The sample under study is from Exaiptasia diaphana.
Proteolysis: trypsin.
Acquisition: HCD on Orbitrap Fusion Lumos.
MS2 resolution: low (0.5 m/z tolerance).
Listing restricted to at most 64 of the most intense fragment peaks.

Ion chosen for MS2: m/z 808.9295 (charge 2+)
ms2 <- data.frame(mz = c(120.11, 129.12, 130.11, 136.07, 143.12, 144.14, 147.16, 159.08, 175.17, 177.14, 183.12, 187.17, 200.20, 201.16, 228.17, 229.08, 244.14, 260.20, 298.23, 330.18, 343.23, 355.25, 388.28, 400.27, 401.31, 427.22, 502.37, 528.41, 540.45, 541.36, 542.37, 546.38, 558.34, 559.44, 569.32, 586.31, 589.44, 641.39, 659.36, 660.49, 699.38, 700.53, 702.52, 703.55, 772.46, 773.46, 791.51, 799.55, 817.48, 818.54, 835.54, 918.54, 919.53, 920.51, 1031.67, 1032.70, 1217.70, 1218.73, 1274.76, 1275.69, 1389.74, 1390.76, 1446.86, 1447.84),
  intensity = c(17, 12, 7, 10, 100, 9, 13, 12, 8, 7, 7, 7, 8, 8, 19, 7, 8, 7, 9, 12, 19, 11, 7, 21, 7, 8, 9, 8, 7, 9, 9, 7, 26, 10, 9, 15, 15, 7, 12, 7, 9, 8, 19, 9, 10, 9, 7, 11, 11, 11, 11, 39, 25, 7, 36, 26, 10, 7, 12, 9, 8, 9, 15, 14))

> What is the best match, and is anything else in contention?
(+57.02)-IGDGWITDLSELIK
Confidence: 85%

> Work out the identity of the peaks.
{"y1-H2O": 129.12, "a1": 143.12, "y1": 147.16, "W immonium": 159.08, "a2": 200.20, "b2": 228.17, "y2": 260.20, "b3": 343.23, "y3-H2O": 355.25, "b4": 400.27, "b4 isotope": 401.31, "y4": 502.37, "a5": 558.34, "b5-NH3": 569.32, "b5": 586.31, "y5": 589.44, "b6": 699.38, "y6": 702.52, "y6 isotope": 703.55, "a7": 772.46, "y7-H2O": 799.55, "y7": 817.48, "y8": 918.54, "y8 isotope": 919.53, "y9": 1031.67, "y9 isotope": 1032.70, "y10": 1217.70, "y10 isotope": 1218.73, "y11": 1274.76, "y11 isotope": 1275.69, "y12": 1389.74, "y12 isotope": 1390.76, "y13": 1446.86, "y13 isotope": 1447.84}

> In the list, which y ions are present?
y1, y2, y4, y5, y6, y7, y8, y9, y10, y11, y12 and y13.

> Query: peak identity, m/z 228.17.
mz=228.17; ion=b2; description=the first 2 residues (IG), charge 1+

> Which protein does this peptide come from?
Alpha-1,4 glucan phosphorylase (A0A913WUM0), residues 511 to 524.

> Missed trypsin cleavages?
No, none.